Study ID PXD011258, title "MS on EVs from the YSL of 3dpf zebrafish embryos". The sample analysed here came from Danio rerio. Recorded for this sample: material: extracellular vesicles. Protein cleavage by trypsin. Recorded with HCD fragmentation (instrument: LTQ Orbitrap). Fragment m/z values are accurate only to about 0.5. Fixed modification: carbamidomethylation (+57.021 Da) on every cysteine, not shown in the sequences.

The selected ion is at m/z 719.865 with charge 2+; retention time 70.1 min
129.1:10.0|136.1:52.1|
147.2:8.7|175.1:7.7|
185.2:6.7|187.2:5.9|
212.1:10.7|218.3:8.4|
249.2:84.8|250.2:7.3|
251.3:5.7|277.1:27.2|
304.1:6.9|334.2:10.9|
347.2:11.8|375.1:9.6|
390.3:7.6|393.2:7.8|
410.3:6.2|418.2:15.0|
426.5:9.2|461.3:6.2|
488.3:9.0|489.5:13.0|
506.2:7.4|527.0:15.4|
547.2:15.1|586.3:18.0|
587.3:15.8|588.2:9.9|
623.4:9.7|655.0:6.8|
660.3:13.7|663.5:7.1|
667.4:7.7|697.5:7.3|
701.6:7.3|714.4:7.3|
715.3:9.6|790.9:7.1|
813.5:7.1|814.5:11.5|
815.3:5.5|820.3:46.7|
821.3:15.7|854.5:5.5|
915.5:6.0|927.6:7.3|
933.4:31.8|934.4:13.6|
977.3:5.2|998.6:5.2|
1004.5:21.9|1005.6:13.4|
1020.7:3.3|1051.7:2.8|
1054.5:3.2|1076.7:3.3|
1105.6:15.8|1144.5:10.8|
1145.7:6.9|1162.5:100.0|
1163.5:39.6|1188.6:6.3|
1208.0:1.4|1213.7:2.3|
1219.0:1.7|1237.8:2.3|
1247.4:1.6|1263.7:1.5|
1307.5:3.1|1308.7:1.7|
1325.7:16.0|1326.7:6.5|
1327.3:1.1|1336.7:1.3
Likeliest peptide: IYGTALCIEAEAK
ID confidence: confident, 99%
PTMs: only the fixed ones | Formula: C63H103N15O21S | Calculated monoisotopic mass: 1437.7174 Da | Backbone bonds with an ion: 12 of 12 | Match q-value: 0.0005 | Measured neutral mass: 1437.715 Da
Peak identities:
* 1162.5 = y11
* 249.2 = a2
* 136.1 = Imm-Y
* 820.3 = y7
* 1163.5 = y11 M+1
* 933.4 = y8
* 277.1 = b2
* 1004.5 = y9
* 1325.7 = y12
* 1105.6 = y10
* 821.3 = y7 M+1
* 547.2 = y5
* 418.2 = y4
* 660.3 = y6
* 934.4 = y8 M+1
* 1005.6 = y9 M+1
* 347.2 = y3
* 334.2 = b3
* 1144.5 = y11-H2O
* 129.1 = y1-H2O
* 488.3 = b5-H2O
* 147.2 = y1
* 218.3 = y2
* 506.2 = b5
* 663.5 = y12²⁺
* 1145.7 = y11-H2O M+1
* 1326.7 = y12 M+1
* 915.5 = y8-H2O
* 1307.5 = y12-H2O